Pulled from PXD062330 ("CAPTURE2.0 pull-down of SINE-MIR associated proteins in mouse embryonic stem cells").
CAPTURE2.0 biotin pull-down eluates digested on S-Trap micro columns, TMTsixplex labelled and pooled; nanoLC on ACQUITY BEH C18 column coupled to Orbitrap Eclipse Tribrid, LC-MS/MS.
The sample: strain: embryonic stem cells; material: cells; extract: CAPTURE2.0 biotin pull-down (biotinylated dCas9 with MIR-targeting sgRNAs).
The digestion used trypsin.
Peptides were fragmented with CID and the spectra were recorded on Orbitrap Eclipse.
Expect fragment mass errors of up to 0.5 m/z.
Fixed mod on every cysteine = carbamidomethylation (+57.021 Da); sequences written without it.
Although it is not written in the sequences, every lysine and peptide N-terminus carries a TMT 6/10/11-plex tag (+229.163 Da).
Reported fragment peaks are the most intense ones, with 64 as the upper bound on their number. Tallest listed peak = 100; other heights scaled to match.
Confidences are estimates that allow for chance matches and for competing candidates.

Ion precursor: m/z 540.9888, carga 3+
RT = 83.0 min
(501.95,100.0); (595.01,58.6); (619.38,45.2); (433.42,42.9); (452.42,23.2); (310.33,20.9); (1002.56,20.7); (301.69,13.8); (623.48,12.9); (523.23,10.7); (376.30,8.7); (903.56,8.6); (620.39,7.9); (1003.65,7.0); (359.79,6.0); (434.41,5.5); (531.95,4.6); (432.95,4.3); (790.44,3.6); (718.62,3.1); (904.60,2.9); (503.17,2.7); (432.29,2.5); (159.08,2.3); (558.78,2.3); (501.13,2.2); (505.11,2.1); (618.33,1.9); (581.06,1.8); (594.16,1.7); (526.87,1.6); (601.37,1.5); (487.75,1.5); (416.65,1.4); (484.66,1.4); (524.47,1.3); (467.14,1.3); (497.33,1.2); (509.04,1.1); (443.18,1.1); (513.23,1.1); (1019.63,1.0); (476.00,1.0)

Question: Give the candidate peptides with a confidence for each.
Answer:
  GFGIGELVWGK [secure, 99%]

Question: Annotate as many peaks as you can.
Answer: 501.95 b8^2 | 595.01 b9^2 | 619.38 y3 | 433.42 y2 | 452.42 b7^2 | 310.33 y3^2 | 1002.56 b8 | 623.48 b10^2 | 376.30 y1 | 903.56 b7 | 620.39 y3 M+1 | 1003.65 b8 M+1 | 359.79 y4^2 | 790.44 b6 | 718.62 y4 | 904.60 b7 M+1 | 159.08 immonium W